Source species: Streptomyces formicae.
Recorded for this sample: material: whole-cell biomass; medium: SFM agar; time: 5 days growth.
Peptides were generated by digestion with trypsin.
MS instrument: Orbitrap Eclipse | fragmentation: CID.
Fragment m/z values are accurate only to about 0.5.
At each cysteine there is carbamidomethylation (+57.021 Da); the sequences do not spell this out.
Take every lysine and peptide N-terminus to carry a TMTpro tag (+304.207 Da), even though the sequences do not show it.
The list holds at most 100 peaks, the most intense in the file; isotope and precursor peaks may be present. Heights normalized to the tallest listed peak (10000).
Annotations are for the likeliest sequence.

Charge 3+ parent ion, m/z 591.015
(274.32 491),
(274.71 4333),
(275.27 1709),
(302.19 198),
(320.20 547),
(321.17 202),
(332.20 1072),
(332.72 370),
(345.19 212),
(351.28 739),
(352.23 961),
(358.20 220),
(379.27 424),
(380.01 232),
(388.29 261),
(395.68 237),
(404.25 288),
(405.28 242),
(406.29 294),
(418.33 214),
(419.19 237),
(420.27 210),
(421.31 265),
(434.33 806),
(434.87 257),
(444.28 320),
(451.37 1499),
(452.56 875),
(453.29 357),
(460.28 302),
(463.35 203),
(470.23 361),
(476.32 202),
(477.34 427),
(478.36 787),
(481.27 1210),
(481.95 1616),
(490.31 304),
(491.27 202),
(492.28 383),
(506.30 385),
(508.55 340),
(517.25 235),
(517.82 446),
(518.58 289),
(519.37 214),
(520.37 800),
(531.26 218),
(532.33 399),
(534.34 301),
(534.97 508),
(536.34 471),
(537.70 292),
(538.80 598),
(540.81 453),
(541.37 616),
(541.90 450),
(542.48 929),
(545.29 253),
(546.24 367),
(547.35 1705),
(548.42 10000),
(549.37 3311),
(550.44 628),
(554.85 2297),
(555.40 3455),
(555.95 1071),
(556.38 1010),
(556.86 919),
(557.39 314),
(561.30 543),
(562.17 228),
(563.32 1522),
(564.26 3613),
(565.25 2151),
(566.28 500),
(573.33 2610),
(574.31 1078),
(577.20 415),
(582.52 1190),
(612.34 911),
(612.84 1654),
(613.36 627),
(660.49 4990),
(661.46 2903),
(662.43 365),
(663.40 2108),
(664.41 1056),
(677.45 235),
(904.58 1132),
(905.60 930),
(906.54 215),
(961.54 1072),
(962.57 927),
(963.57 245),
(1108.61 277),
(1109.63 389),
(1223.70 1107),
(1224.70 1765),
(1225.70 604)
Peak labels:
- 451.37: y1 +K
- 548.42: y2 +P
- 274.71: y2(2+)
- 663.40: y3 +D
- 332.20: y3(2+)
- 1224.70: y8
- 677.45: y9(2+) +E
- 418.33: b1 +L
- 547.35: b2 +E
- 660.49: b3 +L
- 904.58: b5 +PF
- 961.54: b6 +G
- 481.27: b6(2+)
- 1108.61: b7 +F
- 554.85: b7(2+)
- 1223.70: b8 +D
- 612.34: b8(2+)
- 434.33: y5(2+) or y1-NH3
- 549.37: y2 M+1
- 664.41: y3 M+1
- 1225.70: y8 M+1
Match: LELPFGFDPK (very strong)
Modified residues: only the fixed ones; Molecular formula: C73[13C]14H133N13[15N]4O21; Monoisotopic mass: 1770.0213 Da; Intensity explained: 44%; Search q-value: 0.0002; Source protein: ATPase component NikO of energizing module of nickel ECF transporter (KY5_3362c, A0A291Q9A6); Protein positions: 245-254; Species: Streptomyces formicae; Residues whose order the peaks leave open: P4-F5